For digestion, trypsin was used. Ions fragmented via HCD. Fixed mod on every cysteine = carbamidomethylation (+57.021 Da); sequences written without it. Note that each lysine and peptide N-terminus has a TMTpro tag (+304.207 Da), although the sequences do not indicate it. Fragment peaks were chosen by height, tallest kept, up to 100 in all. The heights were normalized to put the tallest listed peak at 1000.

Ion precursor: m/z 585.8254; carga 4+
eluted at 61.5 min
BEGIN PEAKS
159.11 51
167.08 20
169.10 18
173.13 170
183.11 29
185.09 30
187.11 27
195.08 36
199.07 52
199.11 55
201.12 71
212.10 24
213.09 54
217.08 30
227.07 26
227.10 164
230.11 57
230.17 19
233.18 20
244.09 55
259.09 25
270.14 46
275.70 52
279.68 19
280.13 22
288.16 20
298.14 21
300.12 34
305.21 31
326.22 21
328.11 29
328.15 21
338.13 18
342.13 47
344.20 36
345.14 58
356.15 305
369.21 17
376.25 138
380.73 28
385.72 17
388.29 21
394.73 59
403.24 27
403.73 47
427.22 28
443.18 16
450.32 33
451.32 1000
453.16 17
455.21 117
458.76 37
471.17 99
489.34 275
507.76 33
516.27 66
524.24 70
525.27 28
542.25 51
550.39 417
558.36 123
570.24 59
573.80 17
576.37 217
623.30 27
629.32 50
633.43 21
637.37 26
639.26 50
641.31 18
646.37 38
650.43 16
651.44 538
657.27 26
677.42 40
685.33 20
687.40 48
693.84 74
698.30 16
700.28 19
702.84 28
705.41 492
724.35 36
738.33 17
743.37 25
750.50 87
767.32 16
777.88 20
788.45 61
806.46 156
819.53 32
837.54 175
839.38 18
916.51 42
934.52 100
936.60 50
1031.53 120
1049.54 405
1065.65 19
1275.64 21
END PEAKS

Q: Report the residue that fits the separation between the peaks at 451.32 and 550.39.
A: Delta = 99.07; match: valine (V) (residue mass 99.07).

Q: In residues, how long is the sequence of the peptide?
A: The peptide is 16 residues long.

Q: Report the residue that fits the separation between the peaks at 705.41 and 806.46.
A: The separation is 101.05, consistent with threonine (T) at residue mass 101.05.

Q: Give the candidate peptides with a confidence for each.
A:
  ALSETQDPEEVSVTVK | 0.99

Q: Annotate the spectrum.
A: [(451.32, "y1"), (651.44, "y3"), (705.41, "b4"), (550.39, "y2"), (1049.54, "b7"), (356.15, "int(PEE)"), (489.34, "b2"), (576.37, "b3"), (837.54, "y5"), (173.13, "int(LS-CO)"), (227.10, "int(PE)"), (806.46, "b5"), (376.25, "b1"), (558.36, "b3-H2O"), (1031.53, "b7-H2O"), (455.21, "int(PEEV)"), (934.52, "b6"), (471.17, "int(DPEE)"), (750.50, "y4"), (201.12, "int(LS)"), (788.45, "b5-H2O"), (345.14, "int(TQD)"), (230.11, "int(TQ)"), (199.11, "int(PE-CO)"), (244.09, "int(QD)"), (213.09, "int(DP)"), (199.07, "int(SE-H2O)"), (275.70, "y2 2+"), (159.11, "int(VS-CO)"), (542.25, "int(PEEVS)"), (936.60, "y6"), (687.40, "b4-H2O"), (342.13, "int(DPE)"), (270.14, "int(SVT-H2O)"), (916.51, "b6-H2O"), (677.42, "a4"), (646.37, "y9 2+"), (819.53, "y5-H2O"), (305.21, "whole tag"), (217.08, "int(SE)"), (185.09, "int(DP-CO)"), (183.11, "int(LS-H2O)"), (187.11, "int(VS)"), (637.37, "y9-H2O 2+"), (259.09, "int(EE)"), (212.10, "int(TQ-H2O)"), (633.43, "y3-H2O"), (1275.64, "b9"), (326.22, "y3 2+"), (288.16, "int(SVT)"), (1065.65, "y7"), (641.31, "int(PEEVSV)"), (169.10, "int(VS-H2O)"), (338.13, "int(PEE-H2O)")]

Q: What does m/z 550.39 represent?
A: What appears at m/z 550.39 is y2, namely the last 2 residues (VK), charge 1+.

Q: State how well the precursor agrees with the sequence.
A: The m/z should be 585.8252 in theory, so the error is +0.3 ppm.

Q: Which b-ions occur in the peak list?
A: b1, b2, b3, b4, b5, b6, b7 and b9.